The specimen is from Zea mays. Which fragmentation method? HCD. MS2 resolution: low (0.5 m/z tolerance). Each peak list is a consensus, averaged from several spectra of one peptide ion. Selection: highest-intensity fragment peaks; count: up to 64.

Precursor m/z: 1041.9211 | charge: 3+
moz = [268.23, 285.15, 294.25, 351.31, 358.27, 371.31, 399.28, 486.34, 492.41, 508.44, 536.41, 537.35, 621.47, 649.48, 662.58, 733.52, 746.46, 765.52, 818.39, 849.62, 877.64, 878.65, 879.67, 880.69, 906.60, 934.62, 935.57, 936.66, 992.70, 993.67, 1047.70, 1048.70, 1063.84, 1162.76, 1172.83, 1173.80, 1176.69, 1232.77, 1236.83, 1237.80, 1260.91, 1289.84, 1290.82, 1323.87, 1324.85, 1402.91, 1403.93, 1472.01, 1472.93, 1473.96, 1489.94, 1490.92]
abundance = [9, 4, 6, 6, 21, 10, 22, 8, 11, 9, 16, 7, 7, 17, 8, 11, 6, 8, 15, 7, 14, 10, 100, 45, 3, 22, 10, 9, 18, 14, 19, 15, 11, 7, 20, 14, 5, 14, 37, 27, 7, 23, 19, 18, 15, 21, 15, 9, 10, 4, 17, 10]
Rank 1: ITALHIDLGINAGISPDVSPM(ox)LPPAIIGALK
Conf.: 0.90
Alternatives: none in contention
Modifications: oxidation on M21 | Elemental formula: C142H239N35O41S | Monoisotopic mass: 3122.7413 Da | Explained intensity: 82% | Bond coverage: 14 of 30 | Order not shown by the fragments: I1-L4, D7-L8, N11-A12, P16-V18, P20-M21, P23-K31
Labelled peaks: b3-18 at 268.23, y4-17 or a4 at 371.31, b4 at 399.28, a5 at 508.44, b5 at 536.41, b5 iso1 at 537.35, a6 at 621.47, b6 at 649.48, y13^2+ at 662.58, b7-18 at 746.46, y8-17 at 765.52, y16^2+ at 818.39, a8 at 849.62, b8 at 877.64, b8 iso1 at 878.65, y9 at 879.67, y9 iso1 at 880.69, a9 at 906.60, b9 at 934.62, b9 iso1 at 935.57, y10 at 992.70, y10 iso1 at 993.67, b10 at 1047.70, b10 iso1 at 1048.70, b23-18^2+ at 1162.76, b12 at 1232.77, y12 at 1236.83, y12 iso1 at 1237.80, b13 at 1289.84, b13 iso1 at 1290.82, y13 at 1323.87, y13 iso1 at 1324.85, b14 at 1402.91, b14 iso1 at 1403.93, b15-17 at 1472.93, b15-17 iso1 at 1473.96, b15 at 1489.94, b15 iso1 at 1490.92